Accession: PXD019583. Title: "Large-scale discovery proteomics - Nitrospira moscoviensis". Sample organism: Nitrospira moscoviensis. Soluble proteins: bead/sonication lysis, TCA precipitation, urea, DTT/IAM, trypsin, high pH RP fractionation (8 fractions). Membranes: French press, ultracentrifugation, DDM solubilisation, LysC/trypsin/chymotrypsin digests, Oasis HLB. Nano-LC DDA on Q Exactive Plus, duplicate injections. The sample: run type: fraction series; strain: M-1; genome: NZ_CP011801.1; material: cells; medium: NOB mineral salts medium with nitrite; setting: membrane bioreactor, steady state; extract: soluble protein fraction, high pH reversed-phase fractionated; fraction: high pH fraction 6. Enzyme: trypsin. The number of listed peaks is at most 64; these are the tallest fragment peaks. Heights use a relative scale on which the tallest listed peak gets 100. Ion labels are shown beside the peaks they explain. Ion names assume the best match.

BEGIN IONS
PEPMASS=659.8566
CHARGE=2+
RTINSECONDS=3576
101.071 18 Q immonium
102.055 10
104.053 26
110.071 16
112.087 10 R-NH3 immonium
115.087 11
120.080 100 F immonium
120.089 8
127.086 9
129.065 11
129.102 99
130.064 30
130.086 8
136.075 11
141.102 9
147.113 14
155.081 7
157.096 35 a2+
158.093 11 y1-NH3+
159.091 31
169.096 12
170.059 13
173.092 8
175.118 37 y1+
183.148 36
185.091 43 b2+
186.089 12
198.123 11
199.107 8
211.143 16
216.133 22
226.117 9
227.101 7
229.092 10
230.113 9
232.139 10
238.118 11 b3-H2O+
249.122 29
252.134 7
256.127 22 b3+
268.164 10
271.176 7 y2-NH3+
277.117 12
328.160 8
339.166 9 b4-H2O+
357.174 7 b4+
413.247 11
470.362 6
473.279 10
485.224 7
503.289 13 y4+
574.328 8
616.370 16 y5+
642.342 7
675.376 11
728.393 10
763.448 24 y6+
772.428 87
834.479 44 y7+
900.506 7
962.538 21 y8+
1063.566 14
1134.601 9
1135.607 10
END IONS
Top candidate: SPATQAFLSQIR
Match probability: 0.99
Modifications: none
Mass error: -4.1 ppm
Share of listed intensity explained: 36%
Precursor neutral mass: 1317.699 Da
Stretches of unproven order: S1-P2, S9-I11